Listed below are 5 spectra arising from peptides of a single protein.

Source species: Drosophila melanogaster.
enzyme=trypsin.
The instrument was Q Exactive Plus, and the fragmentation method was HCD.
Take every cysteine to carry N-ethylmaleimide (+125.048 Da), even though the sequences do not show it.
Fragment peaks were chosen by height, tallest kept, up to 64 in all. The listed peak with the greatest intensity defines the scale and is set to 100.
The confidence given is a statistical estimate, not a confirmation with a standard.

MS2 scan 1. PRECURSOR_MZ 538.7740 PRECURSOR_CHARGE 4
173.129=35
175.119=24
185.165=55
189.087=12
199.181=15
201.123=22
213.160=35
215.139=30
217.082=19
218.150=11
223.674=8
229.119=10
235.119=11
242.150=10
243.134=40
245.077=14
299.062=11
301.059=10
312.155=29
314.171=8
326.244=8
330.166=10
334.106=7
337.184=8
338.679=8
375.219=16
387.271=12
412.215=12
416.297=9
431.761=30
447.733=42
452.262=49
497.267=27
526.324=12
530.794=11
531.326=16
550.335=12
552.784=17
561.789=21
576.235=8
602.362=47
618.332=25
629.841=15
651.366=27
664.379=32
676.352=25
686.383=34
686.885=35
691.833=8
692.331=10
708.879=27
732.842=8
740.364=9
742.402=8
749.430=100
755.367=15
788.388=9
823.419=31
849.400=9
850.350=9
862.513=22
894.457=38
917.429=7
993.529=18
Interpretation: VLLEAM(+15.99)DELEVAFSHPHAK
Confidence in the match: 0.99
Lower-ranked matches: none
Peaks accounted for: 185.165 = a(2) | 452.262 = y(4) | 447.733 = y(8) 2+ | 894.457 = y(8) | 213.160 = b(2) | 823.419 = y(7) | 497.267 = y(9) 2+ | 676.352 = y(6) | 618.332 = y(11) 2+ | 201.123 = y(2)-NH3 | 561.789 = y(10) 2+ | 993.529 = y(9) | 552.784 = y(10)-H2O 2+ | 412.215 = y(7) 2+ | 526.324 = b(5) | 218.150 = y(2) | 330.166 = y(6)-NH3 2+ | 788.388 = b(7) | 849.400 = y(15) 2+ | 740.364 = y(13) 2+ | 326.244 = b(3) | 338.679 = y(6) 2+ | 314.171 = internal LEA | 334.106 = internal AM(+15.99)D | 917.429 = b(8)

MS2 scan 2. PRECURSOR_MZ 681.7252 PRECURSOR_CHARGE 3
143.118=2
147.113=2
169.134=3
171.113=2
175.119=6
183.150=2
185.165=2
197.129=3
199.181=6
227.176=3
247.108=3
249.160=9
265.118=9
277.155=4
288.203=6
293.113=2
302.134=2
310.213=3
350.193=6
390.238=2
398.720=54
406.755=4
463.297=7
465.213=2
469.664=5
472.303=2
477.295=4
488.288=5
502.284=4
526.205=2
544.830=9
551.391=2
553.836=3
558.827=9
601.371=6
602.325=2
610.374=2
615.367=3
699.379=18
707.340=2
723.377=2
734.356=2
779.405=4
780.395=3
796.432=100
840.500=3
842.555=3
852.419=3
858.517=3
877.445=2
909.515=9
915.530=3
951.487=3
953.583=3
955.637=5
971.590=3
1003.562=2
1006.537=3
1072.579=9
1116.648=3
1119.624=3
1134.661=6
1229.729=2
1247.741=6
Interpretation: EYKKPVLIYLPPNAELR
Confidence in the match: 0.99
Lower-ranked matches: none
Peaks accounted for: 796.432 = y(7) | 398.720 = y(7) 2+ | 699.379 = y(6) | 558.827 = b(9)-H2O 2+ | 909.515 = y(8) | 265.118 = a(2) | 249.160 = internal IY-CO | 1072.579 = y(9) | 350.193 = y(6) 2+ | 1247.741 = b(10) | 199.181 = internal LI-CO | 175.119 = y(1) | 1134.661 = b(9) | 288.203 = y(2) | 488.288 = y(4) | 477.295 = b(8)-H2O 2+ | 277.155 = internal IY | 779.405 = y(7)-NH3 | 227.176 = internal LI | 840.500 = b(7)-H2O | 1116.648 = b(9)-H2O | 971.590 = b(8) | 615.367 = b(10)-H2O 2+ | 197.129 = internal PV | 169.134 = internal PV-CO | 953.583 = b(8)-H2O | 310.213 = internal PVL | 858.517 = b(7) | 1229.729 = b(10)-H2O | 293.113 = b(2) | 390.238 = internal LIY | 602.325 = y(5)

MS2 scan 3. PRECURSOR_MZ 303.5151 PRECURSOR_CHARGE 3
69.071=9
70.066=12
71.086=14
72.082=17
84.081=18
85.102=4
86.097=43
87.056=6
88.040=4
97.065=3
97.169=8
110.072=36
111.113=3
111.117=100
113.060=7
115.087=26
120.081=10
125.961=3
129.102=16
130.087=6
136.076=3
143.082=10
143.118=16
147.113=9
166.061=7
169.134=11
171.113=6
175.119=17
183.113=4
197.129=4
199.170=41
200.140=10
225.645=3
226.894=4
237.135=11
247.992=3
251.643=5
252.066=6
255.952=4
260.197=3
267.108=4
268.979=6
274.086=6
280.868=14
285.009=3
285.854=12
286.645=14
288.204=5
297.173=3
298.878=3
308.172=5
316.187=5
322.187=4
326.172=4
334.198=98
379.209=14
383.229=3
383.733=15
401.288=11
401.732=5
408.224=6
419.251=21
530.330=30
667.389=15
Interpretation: AAVHELLR
Confidence in the match: 0.99
Lower-ranked matches: none
Peaks accounted for: 334.198 = y(5) 2+ | 86.097 = imm(L/I) | 110.072 = imm(H) | 530.330 = y(4) | 115.087 = a(2) | 419.251 = y(7) 2+ | 72.082 = imm(V) | 175.119 = y(1) | 143.118 = internal AV-CO | 667.389 = y(5) | 383.733 = y(6) 2+ | 379.209 = b(4) | 401.288 = y(3) | 237.135 = internal VH | 143.082 = b(2) | 171.113 = internal AV | 308.172 = internal AVH | 288.204 = y(2) | 267.108 = internal HE

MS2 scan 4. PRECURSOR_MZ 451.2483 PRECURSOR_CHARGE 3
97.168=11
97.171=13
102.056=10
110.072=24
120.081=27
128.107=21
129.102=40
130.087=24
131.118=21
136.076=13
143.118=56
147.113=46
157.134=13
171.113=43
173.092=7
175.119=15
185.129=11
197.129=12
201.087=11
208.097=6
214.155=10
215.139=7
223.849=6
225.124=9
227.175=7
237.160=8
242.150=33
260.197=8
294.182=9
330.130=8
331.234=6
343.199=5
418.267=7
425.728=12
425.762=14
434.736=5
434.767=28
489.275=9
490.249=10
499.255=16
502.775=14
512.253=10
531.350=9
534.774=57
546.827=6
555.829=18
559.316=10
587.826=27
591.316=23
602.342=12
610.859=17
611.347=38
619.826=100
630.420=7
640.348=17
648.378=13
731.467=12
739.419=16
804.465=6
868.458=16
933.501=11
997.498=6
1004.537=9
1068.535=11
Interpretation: IGLAEEVKAM(+15.99)FK
Confidence in the match: 0.99
Lower-ranked matches: none
Peaks accounted for: 619.826 = y(11) 2+ | 534.774 = y(9) 2+ | 143.118 = a(2) | 147.113 = y(1) | 171.113 = b(2) | 129.102 = y(1)-H2O | 587.826 = y(11)-CH4SO 2+ | 120.081 = imm(F) | 130.087 = y(1)-NH3 | 591.316 = y(10) 2+ | 640.348 = y(5) | 739.419 = y(6) | 499.255 = y(8) 2+ | 868.458 = y(7) | 502.775 = y(9)-CH4SO 2+ | 157.134 = internal LA-CO | 425.728 = y(7)-H2O 2+ | 1068.535 = y(9) | 185.129 = internal LA | 933.501 = y(8)-CH4SO | 201.087 = internal AE | 512.253 = y(4) | 559.316 = y(10)-CH4SO 2+ | 102.056 = imm(E) | 490.249 = y(8)-H2O 2+ | 294.182 = y(2) | 1004.537 = y(9)-CH4SO | 330.130 = internal AEE | 173.092 = internal AE-CO | 997.498 = y(8) | 804.465 = y(7)-CH4SO | 434.736 = y(7) 2+
Likely also present: LQIEHTVISAIK (3+, m/z 451.27): 242.150 = b(2) | 260.197 = y(2) | 331.234 = y(3) | 418.267 = y(4) | 531.350 = y(5) | 630.420 = y(6) | 731.467 = y(7)

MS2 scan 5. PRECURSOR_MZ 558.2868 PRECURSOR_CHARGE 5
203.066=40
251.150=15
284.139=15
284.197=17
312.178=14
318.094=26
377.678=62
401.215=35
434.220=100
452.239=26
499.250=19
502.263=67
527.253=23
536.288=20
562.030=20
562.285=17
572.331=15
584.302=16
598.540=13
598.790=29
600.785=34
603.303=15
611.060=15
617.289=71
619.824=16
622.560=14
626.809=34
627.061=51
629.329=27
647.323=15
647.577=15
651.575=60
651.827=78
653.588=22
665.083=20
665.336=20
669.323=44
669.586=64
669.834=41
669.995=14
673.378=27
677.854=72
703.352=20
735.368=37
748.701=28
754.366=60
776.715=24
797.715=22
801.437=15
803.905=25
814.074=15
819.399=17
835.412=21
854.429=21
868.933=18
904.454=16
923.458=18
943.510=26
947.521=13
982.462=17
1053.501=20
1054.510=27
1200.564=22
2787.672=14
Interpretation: IAVLM(+15.99)HVYHTVAVHFADLHDTPER
Confidence in the match: 0.99
Lower-ranked matches: none
Peaks accounted for: 434.220 = y(7) 2+ | 617.289 = y(5) | 502.263 = y(4) | 377.678 = y(6) 2+ | 754.366 = y(13) 2+ | 669.323 = y(11) 2+ | 401.215 = y(3) | 600.785 = y(10) 2+ | 748.701 = y(19) 3+ | 943.510 = b(8) | 803.905 = y(14) 2+ | 527.253 = y(9) 2+ | 797.715 = y(20) 3+ | 1200.564 = y(10) | 835.412 = y(21) 3+ | 854.429 = y(15) 2+ | 1053.501 = y(9) | 284.197 = b(3) | 982.462 = y(8) | 669.995 = y(17) 3+

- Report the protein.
  Acetyl-CoA carboxylase, isoform A (Acc, A1Z784).